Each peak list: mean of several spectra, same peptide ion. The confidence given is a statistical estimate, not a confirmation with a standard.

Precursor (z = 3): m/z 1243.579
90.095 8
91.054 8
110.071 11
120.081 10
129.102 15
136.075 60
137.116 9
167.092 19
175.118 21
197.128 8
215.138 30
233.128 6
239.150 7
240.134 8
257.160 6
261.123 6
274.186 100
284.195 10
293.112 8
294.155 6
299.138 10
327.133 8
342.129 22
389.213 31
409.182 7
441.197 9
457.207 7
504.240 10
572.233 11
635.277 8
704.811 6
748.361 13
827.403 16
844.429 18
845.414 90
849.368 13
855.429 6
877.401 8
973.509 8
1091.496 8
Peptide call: EIPDEVHVDPYLC[Carbamidomethyl]TYYYEINNQKPPFN[Deamidated]DVR
Probability correct: 0.60
Peaks accounted for: 110.071 imm. H | 120.081 imm. F | 136.075 imm. Y | 175.118 y1 | 215.138 a2 | 233.128 PY-CO internal | 257.160 y2-NH3 | 261.123 PY internal | 274.186 y2 | 293.112 YE internal | 299.138 YY-CO internal | 327.133 YY internal | 342.129 PDE internal | 389.213 y3 | 441.197 PDEV internal | 457.207 PPFN[Deamidated] internal | 504.240 y4 | 572.233 PPFN[Deamidated]D internal | 635.277 PYLC[Carbamidomethyl]T internal | 748.361 y6 | 827.403 y7-H2O | 845.414 y7 | 973.509 y8

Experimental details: organism=Escherichia coli. Fragmentation: HCD.